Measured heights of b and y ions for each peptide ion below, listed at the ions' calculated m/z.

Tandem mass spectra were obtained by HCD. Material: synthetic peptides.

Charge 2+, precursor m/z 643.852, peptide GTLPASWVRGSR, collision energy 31
159.076	10	b2
175.119	23	y1
262.151	1	y2
272.160	3	b3
319.172	14	y3
369.213	3	b4
380.714	3	y6++
424.230	4	y7++
475.274	3	y4
508.275	100	y9++
564.817	22	y10++
574.342	4	y5
615.341	3	y11++
713.362	2	b7
760.421	2	y6
812.430	2	b8
847.453	4	y7
918.490	6	y8
968.531	5	b9
1015.543	25	y9
1112.585	9	b11

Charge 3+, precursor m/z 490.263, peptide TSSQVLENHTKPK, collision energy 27
147.113	1	y1
189.087	36	b2
244.166	13	y2
276.119	1	b3
305.687	1	y5++
362.709	3	y6++
372.261	2	y3
404.178	2	b4
427.230	4	y7++
473.308	3	y4
483.772	20	y8++
503.246	1	b5
533.306	31	y9++
597.336	13	y10++
610.367	2	y5
613.312	1	b11++
640.852	100	y11++
684.367	35	y12++
724.410	3	y6
745.373	1	b7
853.453	3	y7
966.537	5	y8
1065.605	3	y9

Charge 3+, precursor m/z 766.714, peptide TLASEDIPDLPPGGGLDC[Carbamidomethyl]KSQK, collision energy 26
147.113	2	y1
215.139	23	b2
286.176	9	b3
362.203	1	y3
373.208	2	b4
573.782	4	y11++
617.278	8	b6
622.309	58	y12++
650.329	3	y5
678.851	14	y13++
730.362	7	b7
736.364	2	y14++
765.356	2	y6
784.891	100	y15++
841.433	11	y16++
898.946	10	y17++
942.441	4	b9
963.467	7	y18++
992.483	1	y9
1006.983	24	y19++
1042.502	47	y20++
1049.504	4	y10
1055.526	3	b10
1146.557	15	y11
1243.610	26	y12
1356.694	3	y13
1568.774	6	y15

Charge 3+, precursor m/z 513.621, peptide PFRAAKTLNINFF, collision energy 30
166.086	100	y1
245.128	1	b2
313.155	25	y2
336.203	2	b6++
401.230	6	b3
443.269	6	b8++
500.290	14	b9++
543.304	14	b5
556.832	20	b10++
569.816	2	y10++
613.854	48	b11++
671.399	7	b6
687.388	22	b12++
772.446	2	b7
885.531	4	b8
999.573	4	b9

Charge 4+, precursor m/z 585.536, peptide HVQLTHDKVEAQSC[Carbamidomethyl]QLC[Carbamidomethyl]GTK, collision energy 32
147.113	46	y1
237.135	62	b2
305.182	37	y3
462.909	28	b12+++
465.213	100	y4
478.277	21	b4
480.257	18	b8++
491.920	44	b13+++
545.263	22	b14+++
576.760	51	y10++
578.297	98	y5
594.312	36	b10++
629.831	41	b11++
693.860	51	b12++
701.670	16	y18+++
706.355	87	y6
716.384	18	b6
731.677	14	b19+++
737.376	36	b13++
866.386	63	y7
953.418	98	y8

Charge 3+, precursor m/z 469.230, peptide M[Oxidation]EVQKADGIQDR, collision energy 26
175.119	22	y1
209.606	8	y3++
266.148	2	y4++
277.085	23	b2
290.146	12	y2
316.657	2	b5++
352.172	7	y6++
352.176	7	b6++
376.154	21	b3
409.689	9	b7++
418.204	100	y3
451.738	33	y8++
504.212	4	b4
515.767	38	y9++
531.289	11	y4
565.302	86	y10++
588.310	61	y5
629.823	49	y11++
703.337	48	y6
703.344	48	b6
774.374	38	y7
875.393	7	b8
902.469	17	y8

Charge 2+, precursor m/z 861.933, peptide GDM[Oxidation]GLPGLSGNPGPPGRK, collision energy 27
147.113	1	y1
320.091	3	b3
360.235	1	y3
377.113	13	b4
457.288	3	y4
490.197	23	b5
554.341	9	y5
587.249	2	b6
611.362	3	y6
617.339	55	y13++
644.271	1	b7
673.881	3	y14++
702.391	4	y15++
708.415	26	y7
757.355	5	b8
775.909	15	y16++
822.458	2	y8
844.387	4	b9
879.480	6	y9
966.512	15	y10
1015.451	2	b11
1079.596	2	y11
1136.617	5	y12
1169.526	1	b13
1233.670	100	y13
1403.775	1	y15

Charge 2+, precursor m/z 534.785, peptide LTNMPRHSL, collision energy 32
215.139	20	b2
329.182	18	b3
427.719	10	y7++
469.237	20	b8++
478.243	52	y8++
609.347	100	y5
740.387	31	y6
854.430	84	y7
955.478	39	y8

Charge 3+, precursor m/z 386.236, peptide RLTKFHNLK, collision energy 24
147.113	33	y1
256.153	25	y4++
260.197	9	y2
270.192	11	b2
323.705	21	b5++
329.687	31	y5++
371.240	16	b3
374.240	25	y3
392.235	41	b6++
449.256	21	b7++
499.335	43	b4
505.798	100	b8++
511.299	54	y4
658.367	21	y5

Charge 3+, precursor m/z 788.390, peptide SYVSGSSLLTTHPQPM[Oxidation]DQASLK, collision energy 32
147.113	50	y1
251.103	58	b2
260.197	25	y2
347.229	24	y3
418.266	14	y4
546.325	28	y5
565.779	25	y10++
634.309	22	y11++
735.356	37	y13++
791.898	42	y14++
848.440	37	y15++
891.956	52	y16++
905.440	61	y8
935.472	23	y17++
963.983	85	y18++
1007.499	96	y19++
1057.033	16	y20++
1130.551	100	y10
1267.610	20	y11
1469.705	17	y13

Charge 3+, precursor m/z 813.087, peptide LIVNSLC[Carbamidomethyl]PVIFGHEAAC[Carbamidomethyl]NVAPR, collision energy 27
227.175	67	b2
326.244	13	b3
819.414	78	y15++
899.430	81	y16++
955.972	50	y17++
987.468	12	y9
999.488	54	y18++
1056.509	100	y19++
1106.043	100	y20++
1181.548	16	y11
1328.616	19	y12
1637.822	13	y15

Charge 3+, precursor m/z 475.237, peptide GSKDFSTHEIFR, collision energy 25
145.061	6	b2
175.119	6	y1
322.187	6	y2
351.190	38	y5++
388.183	12	b4
401.714	9	y6++
430.698	20	b8++
435.271	29	y3
445.230	16	y7++
495.220	24	b9++
518.764	35	y8++
535.251	5	b5
551.762	3	b10++
564.314	56	y4
576.278	100	y9++
622.283	3	b6
640.325	31	y10++
683.841	2	y11++
701.373	16	y5
723.331	9	b7
802.421	3	y6
860.390	2	b8
889.453	4	y7
1036.521	2	y8

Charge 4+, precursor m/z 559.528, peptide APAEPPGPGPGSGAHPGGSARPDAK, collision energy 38
147.113	9	y1
169.097	58	b2
218.150	27	y2
240.134	4	b3
369.177	7	b4
429.725	3	y9++
430.230	9	y4
466.230	46	b5
478.251	54	y10++
487.911	26	y16+++
539.269	15	y18+++
546.781	9	y11++
558.276	3	y19+++
590.627	12	y20+++
610.810	7	y13++
620.304	30	b7
654.326	13	y14++
657.368	4	y6
673.321	2	b23+++
682.837	29	y15++
731.363	63	y16++
744.400	4	y7
759.874	49	y17++
774.378	8	b9
801.421	7	y8
808.400	17	y18++
836.911	14	y19++
858.443	22	y9
885.438	8	y20++
955.496	100	y10
1092.554	8	y11

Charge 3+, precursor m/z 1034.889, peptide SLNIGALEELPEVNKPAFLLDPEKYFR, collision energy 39
175.119	21	y1
201.123	26	b2
243.129	13	y3++
315.166	20	b3
322.187	3	y2
428.250	3	b4
485.251	4	y3
556.309	2	b6
613.346	12	y4
839.441	100	y6
954.468	4	y7
1067.552	4	y8
1180.636	4	y9
1327.704	3	y10
1495.794	26	y12
1623.889	2	y13
1737.932	4	y14